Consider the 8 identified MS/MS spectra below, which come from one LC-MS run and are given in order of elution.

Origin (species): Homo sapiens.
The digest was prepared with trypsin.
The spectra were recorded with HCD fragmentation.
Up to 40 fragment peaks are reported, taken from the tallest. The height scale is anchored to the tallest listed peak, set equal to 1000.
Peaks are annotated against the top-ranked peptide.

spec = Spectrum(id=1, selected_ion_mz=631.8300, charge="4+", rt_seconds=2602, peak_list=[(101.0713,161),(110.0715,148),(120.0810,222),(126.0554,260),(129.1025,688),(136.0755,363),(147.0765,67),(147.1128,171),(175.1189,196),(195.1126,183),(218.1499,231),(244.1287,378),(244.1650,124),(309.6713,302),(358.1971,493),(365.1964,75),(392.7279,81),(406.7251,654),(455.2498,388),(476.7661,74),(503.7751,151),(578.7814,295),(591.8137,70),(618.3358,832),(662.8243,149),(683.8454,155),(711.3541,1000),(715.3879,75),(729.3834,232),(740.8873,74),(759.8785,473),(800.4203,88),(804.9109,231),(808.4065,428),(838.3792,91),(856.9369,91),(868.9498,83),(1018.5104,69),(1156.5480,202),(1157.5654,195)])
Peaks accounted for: {"175.12": "y1", "729.38": "y6", "365.20": "y6²⁺", "800.42": "y7", "1156.55": "y11", "578.78": "y11²⁺", "662.82": "y13²⁺", "711.35": "y14²⁺", "759.88": "y15²⁺", "808.41": "y16²⁺", "856.94": "y17²⁺", "618.34": "b5", "309.67": "b5²⁺", "715.39": "b6", "358.20": "b6²⁺", "406.73": "b7²⁺", "455.25": "b8²⁺", "503.78": "b9²⁺", "195.11": "int PP", "101.07": "immonium Q", "120.08": "immonium F"}
Best match: SRVFQPPPPPPPAPSGDAPAEKER (confidence 90%)
Chemical formula: C113H174N32O34 | Explained intensity: 65% | Protein's organism: Homo sapiens

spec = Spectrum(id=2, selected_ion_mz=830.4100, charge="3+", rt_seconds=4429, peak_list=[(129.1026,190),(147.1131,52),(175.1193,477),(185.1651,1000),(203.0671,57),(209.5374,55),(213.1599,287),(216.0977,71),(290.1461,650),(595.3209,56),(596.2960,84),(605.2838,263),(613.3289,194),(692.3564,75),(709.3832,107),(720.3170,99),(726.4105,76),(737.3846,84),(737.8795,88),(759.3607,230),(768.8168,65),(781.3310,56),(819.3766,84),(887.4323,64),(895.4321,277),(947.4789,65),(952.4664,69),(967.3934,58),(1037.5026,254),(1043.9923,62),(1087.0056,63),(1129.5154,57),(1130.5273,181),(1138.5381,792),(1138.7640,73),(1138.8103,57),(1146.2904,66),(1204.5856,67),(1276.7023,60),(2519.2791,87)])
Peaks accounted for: {"175.12": "y1", "290.15": "y2", "605.28": "y5", "720.32": "y6", "819.38": "y7", "947.48": "y8", "1204.59": "y10", "737.38": "y12²⁺", "895.43": "y15²⁺", "1037.50": "y18²⁺", "1138.54": "y20²⁺", "759.36": "y20³⁺", "213.16": "b2", "1129.52": "y20-H2O²⁺", "185.17": "a2", "203.07": "int SD", "737.88": "y12²⁺ M+1"}
Best match: LVSDGNINSDRIQEKVDSIDDR at M+1 (confidence 90%)
Chemical formula: C101H170N32O41 | Explained intensity: 72% | Protein's organism: Homo sapiens

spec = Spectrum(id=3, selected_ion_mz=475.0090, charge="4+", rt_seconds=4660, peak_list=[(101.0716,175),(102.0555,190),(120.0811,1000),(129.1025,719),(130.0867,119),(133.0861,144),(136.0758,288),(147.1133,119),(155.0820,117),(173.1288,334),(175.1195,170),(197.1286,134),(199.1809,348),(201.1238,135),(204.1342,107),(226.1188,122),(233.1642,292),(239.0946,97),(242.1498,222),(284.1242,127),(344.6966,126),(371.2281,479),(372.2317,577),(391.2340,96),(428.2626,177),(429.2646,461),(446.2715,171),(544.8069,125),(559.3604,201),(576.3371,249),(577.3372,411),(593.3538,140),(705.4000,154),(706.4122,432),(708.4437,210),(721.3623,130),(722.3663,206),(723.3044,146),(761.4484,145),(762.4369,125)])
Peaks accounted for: {"147.11": "y1", "204.13": "y2", "446.27": "y4", "559.36": "y5", "706.41": "y6", "544.81": "y10²⁺", "129.10": "y1-H2O", "130.09": "y1-NH3", "428.26": "y4-H2O", "233.16": "a2", "284.12": "int GEP", "102.06": "immonium E", "120.08": "immonium F", "136.08": "immonium Y"}
Best match: LFAKYGEPGEVFINKGK (confidence 90%)
Chemical formula: C90H137N21O24 | Explained intensity: 42% | Protein's organism: Homo sapiens

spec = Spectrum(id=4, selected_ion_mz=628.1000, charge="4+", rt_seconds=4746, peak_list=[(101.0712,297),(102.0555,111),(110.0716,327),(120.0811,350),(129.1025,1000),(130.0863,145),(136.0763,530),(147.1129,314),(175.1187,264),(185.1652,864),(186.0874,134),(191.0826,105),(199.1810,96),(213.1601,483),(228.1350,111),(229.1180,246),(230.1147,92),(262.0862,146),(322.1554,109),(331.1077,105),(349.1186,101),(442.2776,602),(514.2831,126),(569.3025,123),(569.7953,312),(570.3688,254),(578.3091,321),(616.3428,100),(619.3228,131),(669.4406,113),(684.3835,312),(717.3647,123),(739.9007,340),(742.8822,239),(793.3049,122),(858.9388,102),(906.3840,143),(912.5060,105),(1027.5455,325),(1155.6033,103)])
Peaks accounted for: {"175.12": "y1", "442.28": "y4", "570.37": "y5", "669.44": "y6", "1027.55": "y9", "514.28": "y9²⁺", "1155.60": "y10", "578.31": "y10²⁺", "684.38": "y12²⁺", "213.16": "b2", "912.51": "b8", "569.30": "y10-H2O²⁺", "569.80": "y10-NH3²⁺", "619.32": "y11-NH3²⁺", "739.90": "y13-NH3²⁺", "185.17": "a2", "228.14": "int VQ", "230.11": "int TQ", "101.07": "immonium Q"}
Best match: VLLKQDNTTQLVQDDQVKGPLR at M+1 (confidence 90%)
Chemical formula: C108H186N32O36 | Explained intensity: 53% | Protein's organism: Homo sapiens

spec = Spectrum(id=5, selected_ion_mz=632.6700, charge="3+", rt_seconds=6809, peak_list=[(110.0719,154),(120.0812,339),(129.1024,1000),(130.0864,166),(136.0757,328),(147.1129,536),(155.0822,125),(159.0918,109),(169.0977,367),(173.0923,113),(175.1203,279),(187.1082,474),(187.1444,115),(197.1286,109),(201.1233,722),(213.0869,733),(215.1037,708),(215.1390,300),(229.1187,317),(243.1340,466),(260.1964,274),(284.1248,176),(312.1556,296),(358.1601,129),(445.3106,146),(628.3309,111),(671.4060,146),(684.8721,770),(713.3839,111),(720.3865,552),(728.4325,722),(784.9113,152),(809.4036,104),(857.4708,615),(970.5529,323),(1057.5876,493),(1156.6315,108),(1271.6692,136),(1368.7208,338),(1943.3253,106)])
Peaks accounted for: {"147.11": "y1", "260.20": "y2", "445.31": "y4", "671.41": "y6", "728.43": "y7", "857.47": "y8", "970.55": "y9", "1057.59": "y10", "1271.67": "y12", "1368.72": "y13", "684.87": "y13²⁺", "720.39": "y14²⁺", "784.91": "y15²⁺", "215.10": "b2", "129.10": "y1-H2O", "130.09": "y1-NH3", "187.11": "a2", "155.08": "int GP", "169.10": "int AP", "201.12": "int SL", "213.09": "int PD", "215.14": "int IE-CO", "229.12": "int DI", "243.13": "int IE", "284.12": "int APD", "312.16": "int PDV", "358.16": "int DIE"}
Best match: VDIEAPDVSLEGPEGKLK (confidence 99%)
Chemical formula: C83H138N20O30 | Explained intensity: 84% | Protein's organism: Homo sapiens

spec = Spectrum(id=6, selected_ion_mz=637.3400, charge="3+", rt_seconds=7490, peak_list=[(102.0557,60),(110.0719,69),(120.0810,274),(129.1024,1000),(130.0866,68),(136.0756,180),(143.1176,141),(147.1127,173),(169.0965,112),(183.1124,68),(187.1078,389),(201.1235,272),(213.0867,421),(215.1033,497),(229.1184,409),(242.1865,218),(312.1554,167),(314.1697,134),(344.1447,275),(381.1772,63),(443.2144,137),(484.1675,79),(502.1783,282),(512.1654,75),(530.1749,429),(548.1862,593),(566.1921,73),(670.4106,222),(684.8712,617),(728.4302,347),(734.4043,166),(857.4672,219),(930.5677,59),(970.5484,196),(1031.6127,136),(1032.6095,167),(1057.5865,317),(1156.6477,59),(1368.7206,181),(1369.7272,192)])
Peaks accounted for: {"147.11": "y1", "728.43": "y7", "857.47": "y8", "970.55": "y9", "1057.59": "y10", "1156.65": "y11", "1368.72": "y13", "684.87": "y13²⁺", "734.40": "y14²⁺", "215.10": "b2", "314.17": "b3", "443.21": "b4", "129.10": "y1-H2O", "130.09": "y1-NH3", "242.19": "y2-H2O", "187.11": "a2", "312.16": "int VPD", "344.14": "int DVE", "102.06": "immonium E", "1369.73": "y13 M+1"}
Best match: VDVEVPDVSLEGPEGKLK (confidence 99%)
Chemical formula: C84H140N20O30 | Explained intensity: 57% | Protein's organism: Homo sapiens

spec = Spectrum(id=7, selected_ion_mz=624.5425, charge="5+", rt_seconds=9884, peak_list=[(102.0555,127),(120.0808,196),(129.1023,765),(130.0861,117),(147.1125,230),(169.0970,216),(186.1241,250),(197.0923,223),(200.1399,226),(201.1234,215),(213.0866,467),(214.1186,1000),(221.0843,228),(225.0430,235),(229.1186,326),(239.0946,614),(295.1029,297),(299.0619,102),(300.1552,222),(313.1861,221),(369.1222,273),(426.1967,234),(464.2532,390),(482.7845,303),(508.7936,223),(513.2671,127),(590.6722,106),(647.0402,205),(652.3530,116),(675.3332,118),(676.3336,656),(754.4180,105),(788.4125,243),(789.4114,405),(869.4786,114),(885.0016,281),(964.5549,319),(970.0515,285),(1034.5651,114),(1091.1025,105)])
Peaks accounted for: {"147.11": "y1", "464.25": "y4", "676.33": "y6", "789.41": "y7", "508.79": "y9²⁺", "885.00": "y17²⁺", "970.05": "y19²⁺", "647.04": "y19³⁺", "1034.57": "y20²⁺", "869.48": "y25³⁺", "214.12": "b2", "313.19": "b3", "513.27": "b5", "129.10": "y1-H2O", "130.09": "y1-NH3", "197.09": "b2-NH3", "788.41": "b16-NH3²⁺", "186.12": "a2", "169.10": "int AP", "201.12": "int VE-CO", "213.09": "int PD", "229.12": "int VE", "300.16": "int VEA", "426.20": "int PDVN", "102.06": "immonium E"}
Best match: VNVEAPDVNLEGLGGKLKGPDVKLPDMSVK (confidence 90%)
Chemical formula: C137H232N36O44S | Explained intensity: 70% | Protein's organism: Homo sapiens

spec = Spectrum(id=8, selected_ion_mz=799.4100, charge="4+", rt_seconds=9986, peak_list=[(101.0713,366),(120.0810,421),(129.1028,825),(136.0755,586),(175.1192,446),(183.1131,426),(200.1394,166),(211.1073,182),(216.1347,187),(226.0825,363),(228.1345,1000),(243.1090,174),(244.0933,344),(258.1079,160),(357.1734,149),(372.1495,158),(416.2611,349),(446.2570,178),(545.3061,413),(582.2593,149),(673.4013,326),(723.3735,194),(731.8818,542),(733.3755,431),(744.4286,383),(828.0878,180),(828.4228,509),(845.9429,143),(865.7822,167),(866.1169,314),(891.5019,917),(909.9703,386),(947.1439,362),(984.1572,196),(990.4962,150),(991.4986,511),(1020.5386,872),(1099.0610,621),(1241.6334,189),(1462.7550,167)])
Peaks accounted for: {"175.12": "y1", "416.26": "y3", "545.31": "y4", "673.40": "y5", "744.43": "y6", "891.50": "y7", "446.26": "y7²⁺", "1020.54": "y8", "1462.76": "y12", "731.88": "y12²⁺", "845.94": "y14²⁺", "909.97": "y15²⁺", "991.50": "y16²⁺", "1099.06": "y18²⁺", "1241.63": "y21²⁺", "828.09": "y21³⁺", "865.78": "y22³⁺", "228.13": "b2", "723.37": "y12-NH3²⁺", "211.11": "b2-NH3", "582.26": "b5-NH3", "200.14": "a2", "216.13": "int SK", "243.11": "int NQ", "244.09": "int QD", "258.11": "int QE", "357.17": "int DQL", "372.15": "int QDQ", "101.07": "immonium Q", "120.08": "immonium F", "136.08": "immonium Y", "828.42": "y21³⁺ M+1", "866.12": "y22³⁺ M+1"}
Best match: LNQDQLDAVSKYQEVTNNLEFAKELQR at M+1 (confidence 90%)
Chemical formula: C138H221N39O48 | Explained intensity: 81% | Protein's organism: Homo sapiens